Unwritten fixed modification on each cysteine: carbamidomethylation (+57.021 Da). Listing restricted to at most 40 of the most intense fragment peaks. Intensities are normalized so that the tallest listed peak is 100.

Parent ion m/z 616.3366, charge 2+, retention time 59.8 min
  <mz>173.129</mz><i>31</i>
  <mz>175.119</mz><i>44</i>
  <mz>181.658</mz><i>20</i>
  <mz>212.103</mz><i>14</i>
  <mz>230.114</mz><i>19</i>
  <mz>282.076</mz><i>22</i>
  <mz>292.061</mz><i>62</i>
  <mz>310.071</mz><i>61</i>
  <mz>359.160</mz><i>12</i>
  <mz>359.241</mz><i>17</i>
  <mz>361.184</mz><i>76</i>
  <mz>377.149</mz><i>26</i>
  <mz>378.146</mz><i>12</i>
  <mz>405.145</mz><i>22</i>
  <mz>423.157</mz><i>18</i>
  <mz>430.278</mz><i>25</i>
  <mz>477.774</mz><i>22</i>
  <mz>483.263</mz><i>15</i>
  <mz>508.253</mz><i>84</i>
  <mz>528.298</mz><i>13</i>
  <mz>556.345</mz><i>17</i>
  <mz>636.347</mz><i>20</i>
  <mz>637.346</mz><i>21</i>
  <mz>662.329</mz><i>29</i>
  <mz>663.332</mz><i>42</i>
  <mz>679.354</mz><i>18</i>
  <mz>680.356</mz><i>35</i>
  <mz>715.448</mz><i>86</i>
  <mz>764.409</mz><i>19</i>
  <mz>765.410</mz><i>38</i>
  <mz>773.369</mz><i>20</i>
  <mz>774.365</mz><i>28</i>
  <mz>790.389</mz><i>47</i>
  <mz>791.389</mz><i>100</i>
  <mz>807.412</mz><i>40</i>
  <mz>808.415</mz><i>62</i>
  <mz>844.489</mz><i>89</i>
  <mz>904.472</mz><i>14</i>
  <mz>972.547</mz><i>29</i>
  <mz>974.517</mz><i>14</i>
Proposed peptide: ASTQEVSVAALR 99%
Modifications: none | Chemical formula: C51H90N16O19 | Calculated monoisotopic mass: 1230.6568 Da | Precursor error: +1.5 ppm | Bond coverage: 6 of 11 | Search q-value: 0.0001 | Species: Mycobacterium tuberculosis | Measured neutral mass: 1230.659 Da | Residues the ladder does not order: A1-T3, V6-V8, A10-L11
Fragment matches: 175.119: y1, 359.241: y3, 430.278: y4, 477.774: y9-H2O++, 528.298: y10-H2O++, 715.448: y7, 844.489: y8, 972.547: y9

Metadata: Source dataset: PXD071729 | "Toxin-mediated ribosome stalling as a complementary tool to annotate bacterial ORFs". The biological source of the sample is Mycobacterium tuberculosis H37Rv. Digestion: trypsin. Acquisition instrument: Orbitrap Eclipse.